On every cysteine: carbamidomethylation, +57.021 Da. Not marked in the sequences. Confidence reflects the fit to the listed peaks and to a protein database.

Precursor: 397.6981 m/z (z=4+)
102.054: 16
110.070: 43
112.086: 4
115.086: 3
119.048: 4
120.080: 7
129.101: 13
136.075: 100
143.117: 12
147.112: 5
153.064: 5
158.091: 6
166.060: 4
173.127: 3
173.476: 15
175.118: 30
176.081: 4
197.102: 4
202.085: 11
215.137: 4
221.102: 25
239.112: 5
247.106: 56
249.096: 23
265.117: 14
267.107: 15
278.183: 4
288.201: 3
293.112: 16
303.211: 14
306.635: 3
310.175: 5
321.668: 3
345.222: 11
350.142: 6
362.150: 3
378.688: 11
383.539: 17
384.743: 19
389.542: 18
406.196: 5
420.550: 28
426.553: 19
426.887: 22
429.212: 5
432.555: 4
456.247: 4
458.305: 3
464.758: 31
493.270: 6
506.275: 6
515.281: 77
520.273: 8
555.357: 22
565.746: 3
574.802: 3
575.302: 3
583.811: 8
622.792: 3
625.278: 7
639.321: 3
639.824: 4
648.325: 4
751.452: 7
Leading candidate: EYEHTCGRPLGIR (firm, 99%)
Mods: only the fixed ones
Chemical formula: C67H106N22O21S
Monoisotopic mass: 1586.7624 Da
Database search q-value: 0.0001
Observed mass: 1586.763 Da
Order not fixed by the main ion series: E1-Y2, G7-R8
Peak identities: 102.054 -> a1, 110.070 -> Imm-H, 112.086 -> Imm-R-17, 136.075 -> Imm-Y, 158.091 -> y1-17, 175.118 -> y1, 221.102 -> internal-HT-18, 239.112 -> internal-HT, 249.096 -> internal-EH-18, 265.117 -> a2, 267.107 -> internal-EH, 278.183 -> y5(2+), 288.201 -> y2, 293.112 -> b2, 310.175 -> y8(3+), 345.222 -> y3, 384.743 -> y7(2+), 389.542 -> y10(3+), 432.555 -> y11(3+), 456.247 -> y8-17(2+), 458.305 -> y4, 464.758 -> y8(2+), 506.275 -> y9-18(2+), 515.281 -> y9(2+), 555.357 -> y5, 574.802 -> y10-18(2+), 575.302 -> y10-17(2+), 583.811 -> y10(2+), 639.321 -> y11-18(2+), 639.824 -> y11-17(2+), 648.325 -> y11(2+), 751.452 -> y7-17

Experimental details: The sample originates from Labeo rohita. Protein cleavage by trypsin. Run on Orbitrap Fusion, fragmented with HCD.